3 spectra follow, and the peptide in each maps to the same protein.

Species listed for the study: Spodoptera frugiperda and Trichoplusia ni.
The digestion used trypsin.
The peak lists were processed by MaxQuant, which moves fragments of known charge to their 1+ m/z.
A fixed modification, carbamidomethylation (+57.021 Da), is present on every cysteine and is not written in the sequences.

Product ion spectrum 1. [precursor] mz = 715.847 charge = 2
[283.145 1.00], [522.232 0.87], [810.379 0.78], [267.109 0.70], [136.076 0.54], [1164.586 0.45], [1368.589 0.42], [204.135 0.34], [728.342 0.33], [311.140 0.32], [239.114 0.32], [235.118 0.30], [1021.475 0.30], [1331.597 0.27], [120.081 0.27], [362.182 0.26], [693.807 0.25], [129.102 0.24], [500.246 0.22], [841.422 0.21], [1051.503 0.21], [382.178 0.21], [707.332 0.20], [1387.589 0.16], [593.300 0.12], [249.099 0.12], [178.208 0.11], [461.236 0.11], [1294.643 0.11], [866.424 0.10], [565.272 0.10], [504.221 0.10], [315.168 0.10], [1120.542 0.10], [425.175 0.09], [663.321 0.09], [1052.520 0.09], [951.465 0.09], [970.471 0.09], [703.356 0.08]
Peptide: HELNAYLEQEGK - 99%
Labelled peaks: [(129.102, "y1-H2O"), (136.076, "immonium Y"), (204.135, "y2"), (239.114, "a2"), (249.099, "b2-H2O"), (267.109, "b2"), (315.168, "y3-H2O"), (362.182, "b3-H2O"), (461.236, "y4"), (565.272, "b5"), (703.356, "y6"), (707.332, "precursor-NH3++"), (728.342, "b6"), (841.422, "b7"), (866.424, "y7"), (970.471, "b8"), (1051.503, "y9"), (1164.586, "y10")]

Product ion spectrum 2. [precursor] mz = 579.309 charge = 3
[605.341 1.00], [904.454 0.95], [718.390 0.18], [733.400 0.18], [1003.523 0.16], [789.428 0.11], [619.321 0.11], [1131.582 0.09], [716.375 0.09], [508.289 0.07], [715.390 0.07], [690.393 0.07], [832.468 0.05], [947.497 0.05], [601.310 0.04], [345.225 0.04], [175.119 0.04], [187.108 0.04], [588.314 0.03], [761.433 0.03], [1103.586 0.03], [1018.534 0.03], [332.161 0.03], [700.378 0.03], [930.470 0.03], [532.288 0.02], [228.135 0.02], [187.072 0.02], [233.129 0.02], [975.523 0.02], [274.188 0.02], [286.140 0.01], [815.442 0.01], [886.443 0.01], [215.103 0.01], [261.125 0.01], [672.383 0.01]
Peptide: VREFSVADVQPYAVR - 99%
Labelled peaks: [(175.119, "y1"), (187.072, "int AD"), (187.108, "int SV"), (215.103, "int DV"), (228.135, "int VQ"), (233.129, "int PY-CO"), (261.125, "int PY"), (274.188, "y2"), (286.140, "int VAD"), (332.161, "int PYA"), (345.225, "y3"), (508.289, "y4"), (532.288, "b4"), (588.314, "y5-NH3"), (601.310, "b5-H2O"), (605.341, "y5"), (619.321, "b5"), (690.393, "a6"), (700.378, "b6-H2O"), (716.375, "y6-NH3"), (718.390, "b6"), (733.400, "y6"), (761.433, "a7"), (789.428, "b7"), (815.442, "y7-NH3"), (832.468, "y7"), (886.443, "b8-H2O"), (904.454, "b8"), (930.470, "y8-NH3"), (947.497, "y8"), (975.523, "a9"), (1003.523, "b9"), (1018.534, "y9"), (1103.586, "a10"), (1131.582, "b10")]

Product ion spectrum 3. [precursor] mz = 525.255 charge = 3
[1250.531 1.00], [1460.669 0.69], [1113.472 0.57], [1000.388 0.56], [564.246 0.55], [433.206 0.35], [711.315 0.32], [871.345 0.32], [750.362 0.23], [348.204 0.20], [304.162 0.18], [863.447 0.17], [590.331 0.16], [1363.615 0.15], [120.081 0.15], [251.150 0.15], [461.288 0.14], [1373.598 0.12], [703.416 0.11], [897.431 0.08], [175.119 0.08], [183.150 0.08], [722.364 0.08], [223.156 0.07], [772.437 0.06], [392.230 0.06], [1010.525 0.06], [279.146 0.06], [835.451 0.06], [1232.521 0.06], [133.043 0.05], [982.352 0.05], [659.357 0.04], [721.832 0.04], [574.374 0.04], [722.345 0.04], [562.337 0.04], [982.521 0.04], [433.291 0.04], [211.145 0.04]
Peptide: LPIHIECFMEER - 99%
Labelled peaks: [(120.081, "immonium F"), (133.043, "immonium C(cam)"), (175.119, "y1"), (183.150, "a2"), (211.145, "b2"), (223.156, "int IH-CO"), (251.150, "int IH"), (304.162, "y2"), (348.204, "int PIH"), (433.206, "y3"), (433.291, "a4"), (461.288, "b4"), (564.246, "y4"), (574.374, "b5"), (590.331, "int PIHIE"), (703.416, "b6"), (711.315, "y5"), (721.832, "y11-H2O++"), (750.362, "int PIHIEC"), (835.451, "a7"), (863.447, "b7"), (871.345, "y6"), (1000.388, "y7"), (1113.472, "y8"), (1232.521, "y9-H2O"), (1250.531, "y9"), (1363.615, "y10"), (1460.669, "y11")]

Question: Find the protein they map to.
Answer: 97 kDa heat shock protein isoform X1 (LOC113508321, A0A7E5X348, Trichoplusia ni).

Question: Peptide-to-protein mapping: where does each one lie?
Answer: LPIHIECFMEER (287-298), VREFSVADVQPYAVR (392-406), HELNAYLEQEGK (604-615).

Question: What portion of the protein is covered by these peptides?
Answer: In residues: 39 of 838, or 5%.